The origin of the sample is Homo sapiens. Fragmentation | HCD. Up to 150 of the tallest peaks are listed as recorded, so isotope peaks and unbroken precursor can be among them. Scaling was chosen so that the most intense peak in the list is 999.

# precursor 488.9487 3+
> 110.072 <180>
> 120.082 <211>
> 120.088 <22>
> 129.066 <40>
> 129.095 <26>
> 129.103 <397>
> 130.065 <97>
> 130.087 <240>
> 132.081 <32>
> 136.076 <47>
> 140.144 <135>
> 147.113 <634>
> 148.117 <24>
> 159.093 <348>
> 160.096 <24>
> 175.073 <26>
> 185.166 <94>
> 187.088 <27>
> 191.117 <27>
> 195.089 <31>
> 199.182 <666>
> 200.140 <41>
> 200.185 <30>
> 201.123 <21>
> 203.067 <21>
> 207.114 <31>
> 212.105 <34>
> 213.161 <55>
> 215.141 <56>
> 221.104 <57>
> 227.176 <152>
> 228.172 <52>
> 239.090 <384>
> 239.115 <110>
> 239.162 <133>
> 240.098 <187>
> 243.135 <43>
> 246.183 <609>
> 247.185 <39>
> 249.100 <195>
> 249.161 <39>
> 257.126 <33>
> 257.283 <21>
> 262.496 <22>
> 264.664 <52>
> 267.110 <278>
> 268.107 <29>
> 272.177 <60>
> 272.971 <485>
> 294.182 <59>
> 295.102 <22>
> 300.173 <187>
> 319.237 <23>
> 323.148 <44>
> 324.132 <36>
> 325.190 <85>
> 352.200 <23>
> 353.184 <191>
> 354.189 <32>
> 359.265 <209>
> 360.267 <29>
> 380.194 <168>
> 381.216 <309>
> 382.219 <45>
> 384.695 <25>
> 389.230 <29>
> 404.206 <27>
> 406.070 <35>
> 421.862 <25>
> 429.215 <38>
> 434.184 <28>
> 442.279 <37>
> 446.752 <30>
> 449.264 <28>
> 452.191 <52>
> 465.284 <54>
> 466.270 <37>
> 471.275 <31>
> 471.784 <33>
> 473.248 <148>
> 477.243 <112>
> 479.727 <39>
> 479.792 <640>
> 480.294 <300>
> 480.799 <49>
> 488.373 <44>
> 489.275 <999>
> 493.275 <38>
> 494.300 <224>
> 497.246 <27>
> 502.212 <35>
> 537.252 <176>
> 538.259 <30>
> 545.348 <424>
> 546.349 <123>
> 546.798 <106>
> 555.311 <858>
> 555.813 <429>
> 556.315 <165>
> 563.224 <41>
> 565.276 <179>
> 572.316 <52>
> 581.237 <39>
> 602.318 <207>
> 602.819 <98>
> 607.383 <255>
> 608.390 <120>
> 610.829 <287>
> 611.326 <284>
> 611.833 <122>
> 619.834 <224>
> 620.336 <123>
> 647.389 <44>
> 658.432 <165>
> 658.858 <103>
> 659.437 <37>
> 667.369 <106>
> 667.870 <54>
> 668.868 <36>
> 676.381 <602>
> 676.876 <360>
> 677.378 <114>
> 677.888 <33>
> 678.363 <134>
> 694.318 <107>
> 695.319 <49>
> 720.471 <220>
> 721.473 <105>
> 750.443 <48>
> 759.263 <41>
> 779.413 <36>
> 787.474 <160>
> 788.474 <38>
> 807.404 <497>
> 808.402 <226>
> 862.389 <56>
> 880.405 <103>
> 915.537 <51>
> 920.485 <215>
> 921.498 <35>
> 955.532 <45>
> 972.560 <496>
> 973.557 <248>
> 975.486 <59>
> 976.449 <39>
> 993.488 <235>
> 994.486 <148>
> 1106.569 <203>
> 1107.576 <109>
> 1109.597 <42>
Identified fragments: {"110.07": "Imm-H", "129.10": "y1-H2O+", "130.09": "y1-NH3+", "147.11": "y1+", "148.12": "y1+ iso1", "159.09": "Imm-W", "160.10": "Imm-W iso1", "185.17": "internal-IV-CO", "195.09": "internal-HG", "199.18": "a2+", "200.19": "a2+ iso1", "213.16": "internal-IV", "215.14": "internal-LE-CO", "227.18": "b2+", "228.17": "y2-H2O+", "239.12": "internal-EH-CO", "243.14": "internal-LE", "246.18": "y2+", "247.19": "y2+ iso1", "249.10": "internal-EH-H2O", "264.66": "y4-NH3++", "267.11": "internal-EH", "272.18": "internal-LW-CO", "300.17": "internal-LW", "323.15": "internal-HGQ", "324.13": "internal-EHG", "359.27": "y3+", "360.27": "y3+ iso1", "380.19": "internal-LEH", "404.21": "b7++", "429.22": "internal-ELW", "449.26": "y7-H2O++", "452.19": "internal-EHGQ", "465.28": "a4+", "493.28": "b4+", "545.35": "y4+", "546.35": "y4+ iso1", "546.80": "y9-NH3++", "555.31": "y9++", "555.81": "y9++ iso1", "556.32": "y9++ iso2", "610.83": "y10-H2O++", "611.33": "y10-H2O++ iso1", "611.83": "y10-H2O++ iso2", "619.83": "y10++", "620.34": "y10++ iso1", "658.43": "y5+", "659.44": "y5+ iso1", "667.37": "y11-H2O++", "667.87": "y11-H2O++ iso1", "676.38": "y11++", "678.36": "b6+", "779.41": "a7+", "787.47": "y6+", "788.47": "y6+ iso1", "807.40": "b7+", "808.40": "b7+ iso1", "915.54": "y7+", "920.49": "b8+", "955.53": "y8-NH3+", "972.56": "y8+", "973.56": "y8+ iso1", "1106.57": "b9+", "1107.58": "b9+ iso1"}
Candidates, best first:
#1 LLEHGQELWIVK 0.99
Chemical formula: C69H109N17O18 | Precursor error: +7.2 ppm | Backbone bonds with an ion: 11 of 11 | Source protein: Zinc finger protein 550 (ZNF550, Q7Z398) | Location: 63-74 | Measured neutral mass: 1463.824 Da | Residues whose order the peaks leave open: none